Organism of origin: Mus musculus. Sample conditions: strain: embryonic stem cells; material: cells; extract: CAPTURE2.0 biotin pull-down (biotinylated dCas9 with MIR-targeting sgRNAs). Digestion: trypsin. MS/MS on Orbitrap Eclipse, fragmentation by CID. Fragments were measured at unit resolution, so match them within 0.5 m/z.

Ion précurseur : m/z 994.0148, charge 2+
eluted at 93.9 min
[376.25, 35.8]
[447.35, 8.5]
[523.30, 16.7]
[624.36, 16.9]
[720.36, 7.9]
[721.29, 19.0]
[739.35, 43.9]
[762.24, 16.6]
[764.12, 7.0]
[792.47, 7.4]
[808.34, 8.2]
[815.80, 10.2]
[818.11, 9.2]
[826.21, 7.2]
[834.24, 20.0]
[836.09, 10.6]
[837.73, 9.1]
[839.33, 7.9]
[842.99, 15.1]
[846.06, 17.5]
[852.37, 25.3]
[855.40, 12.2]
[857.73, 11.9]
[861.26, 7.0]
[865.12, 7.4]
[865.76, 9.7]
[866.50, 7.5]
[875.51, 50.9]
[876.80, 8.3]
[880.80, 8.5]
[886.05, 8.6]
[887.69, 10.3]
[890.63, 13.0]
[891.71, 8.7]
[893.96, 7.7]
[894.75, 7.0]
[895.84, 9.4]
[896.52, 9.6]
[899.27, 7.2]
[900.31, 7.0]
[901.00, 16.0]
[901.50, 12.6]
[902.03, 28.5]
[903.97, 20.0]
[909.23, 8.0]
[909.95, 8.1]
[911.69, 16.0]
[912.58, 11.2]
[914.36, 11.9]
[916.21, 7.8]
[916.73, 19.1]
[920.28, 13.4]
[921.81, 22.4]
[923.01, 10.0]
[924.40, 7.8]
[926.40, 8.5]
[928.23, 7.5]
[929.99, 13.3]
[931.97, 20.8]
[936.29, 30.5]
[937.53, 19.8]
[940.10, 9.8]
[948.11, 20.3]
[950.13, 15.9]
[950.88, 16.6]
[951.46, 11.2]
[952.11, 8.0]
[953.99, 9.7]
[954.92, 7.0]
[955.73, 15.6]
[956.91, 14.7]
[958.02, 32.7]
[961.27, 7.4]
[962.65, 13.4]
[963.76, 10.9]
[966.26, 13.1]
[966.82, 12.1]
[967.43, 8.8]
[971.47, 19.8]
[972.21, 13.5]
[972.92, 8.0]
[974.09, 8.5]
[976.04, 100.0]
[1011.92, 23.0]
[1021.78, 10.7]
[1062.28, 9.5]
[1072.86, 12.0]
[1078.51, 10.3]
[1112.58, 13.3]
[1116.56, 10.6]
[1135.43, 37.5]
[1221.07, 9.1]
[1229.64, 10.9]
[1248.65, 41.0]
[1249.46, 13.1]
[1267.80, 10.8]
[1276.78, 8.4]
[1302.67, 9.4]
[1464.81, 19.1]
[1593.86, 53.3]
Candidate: (+42.01)-AVDSSMELLFLDTFK(+229.16) (confidence 0.99)
Modifications: acetylation on the N-terminus and a TMT 6/10/11-plex tag on K15 | Molecular formula: C88[13C]4H144N17[15N]O28S | Bonds covered: 7 of 14 | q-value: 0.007 | Source protein: Protein virilizer homolog (Virma, A2AIV2) | Neutral mass: 1986.015 Da
Ion assignments: 376.25: y1, 523.30: y2, 624.36: y3, 739.35: y4, 852.37: y5, 1112.58: y7, 762.24: b7, 875.51: b8, 1135.43: b10, 1248.65: b11, 1464.81: b13, 1593.86: b14-H2O, 1249.46: b11 M+1